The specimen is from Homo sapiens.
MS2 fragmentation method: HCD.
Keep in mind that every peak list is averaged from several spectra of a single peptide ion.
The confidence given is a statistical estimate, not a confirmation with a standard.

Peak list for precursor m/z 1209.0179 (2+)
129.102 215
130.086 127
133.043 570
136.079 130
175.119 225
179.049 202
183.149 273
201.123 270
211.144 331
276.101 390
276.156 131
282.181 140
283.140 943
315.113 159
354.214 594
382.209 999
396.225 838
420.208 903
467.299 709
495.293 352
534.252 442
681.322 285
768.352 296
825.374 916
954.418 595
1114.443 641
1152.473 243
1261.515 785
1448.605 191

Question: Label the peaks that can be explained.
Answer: y2 276.156, y4 420.208, y5 534.252, y6 681.322, y7 768.352, y8 825.374, y9 954.418, y10 1114.443, y11 1261.515, y20²⁺ 1152.473, b2 211.144, b3 282.181, b4 396.225, b5 495.293, y1-H2O 129.102, y1-NH3 130.086, a2 183.149, a5 467.299, int PAN 283.140, int PANV 382.209, imm(C(cam)) 133.043

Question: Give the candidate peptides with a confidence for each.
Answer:
1. IPANVSNC[Carbamidomethyl]NWFC[Carbamidomethyl]EGSFNGSEK: near certain

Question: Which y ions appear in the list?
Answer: y2, y4, y5, y6, y7, y8, y9, y10, y11 and y20.

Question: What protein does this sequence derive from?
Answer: Keratin, type I cuticular Ha1 (KRT31, Q15323), residues 37 to 57; number of other genes with the same peptide: 3.

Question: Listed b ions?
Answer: b2, b3, b4 and b5.